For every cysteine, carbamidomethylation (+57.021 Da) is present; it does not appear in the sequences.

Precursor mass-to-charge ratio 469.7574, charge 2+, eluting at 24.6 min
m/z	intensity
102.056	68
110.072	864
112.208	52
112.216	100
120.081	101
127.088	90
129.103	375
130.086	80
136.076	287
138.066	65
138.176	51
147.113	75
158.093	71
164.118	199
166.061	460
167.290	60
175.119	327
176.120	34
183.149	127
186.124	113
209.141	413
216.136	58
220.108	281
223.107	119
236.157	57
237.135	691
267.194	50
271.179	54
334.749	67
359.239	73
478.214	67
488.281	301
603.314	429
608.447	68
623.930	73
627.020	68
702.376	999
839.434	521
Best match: VHVDEALR
Chance of being right: 0.99
Elemental formula: C40H67N13O13; Monoisotopic mass: 937.4981 Da; Intensity explained: 55%; Neutral mass: 937.500 Da
Assignments: y1 = 175.119 | y3 = 359.239 | y4 = 488.281 | y6 = 702.376 | y7 = 839.434 | b2 = 237.135 | y1-NH3 = 158.093 | y2-NH3 = 271.179 | a2 = 209.141 | immonium E = 102.056 | immonium H = 110.072 | y1 iso1 = 176.120

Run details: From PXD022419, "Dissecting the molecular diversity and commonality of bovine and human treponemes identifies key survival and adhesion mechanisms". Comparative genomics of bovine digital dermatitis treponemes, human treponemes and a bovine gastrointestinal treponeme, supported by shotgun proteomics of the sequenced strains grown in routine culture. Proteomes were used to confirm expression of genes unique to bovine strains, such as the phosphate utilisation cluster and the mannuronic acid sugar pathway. Sample details: organism: Treponema pedis; material: cell pellet. Digested with trypsin. Which instrument? Q Exactive.